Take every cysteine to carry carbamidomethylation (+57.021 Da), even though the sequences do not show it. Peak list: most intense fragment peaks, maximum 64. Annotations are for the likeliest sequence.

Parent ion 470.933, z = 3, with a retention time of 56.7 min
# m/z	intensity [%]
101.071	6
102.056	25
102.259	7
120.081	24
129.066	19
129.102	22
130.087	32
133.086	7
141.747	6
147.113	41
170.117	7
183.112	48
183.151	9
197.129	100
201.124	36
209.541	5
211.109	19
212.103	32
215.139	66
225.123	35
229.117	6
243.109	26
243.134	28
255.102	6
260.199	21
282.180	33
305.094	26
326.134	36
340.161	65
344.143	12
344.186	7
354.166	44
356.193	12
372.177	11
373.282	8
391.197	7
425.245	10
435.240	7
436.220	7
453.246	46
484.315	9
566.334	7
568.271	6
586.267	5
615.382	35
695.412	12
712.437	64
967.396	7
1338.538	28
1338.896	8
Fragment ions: y1 +K 147.113, y2 +I 260.199, y3 +L 373.282, y5 +NQ 615.382, y6 +P 712.437, b2 +EI 243.134, b3 +E 372.177, b5 +VD 586.267, y1-18 129.102, y1-17 130.087, y4-17 484.315, y6-17 695.412, b2-18 225.123, b3-18 354.166, a1 102.056, a2 215.139, a3 344.186, int. EVD-18 326.134, int. PNQ 340.161, int. EVD 344.143, int. NQL 356.193, int. LPNQ 453.246, int. PNQLI 566.334, imm(Q) 101.071
First choice: EIEVDLPNQLIK
Confidence: very strong, 99%
Elemental formula: C63H107N15O21
Intensity explained: 57%
Bond coverage: 8 of 11

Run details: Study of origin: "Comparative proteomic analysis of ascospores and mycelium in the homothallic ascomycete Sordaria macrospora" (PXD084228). Sample: Sordaria macrospora. Recorded for this sample: genotype: wild type; medium: SWG medium. Digestion: trypsin. How were the spectra acquired? On Q Exactive HF, using HCD.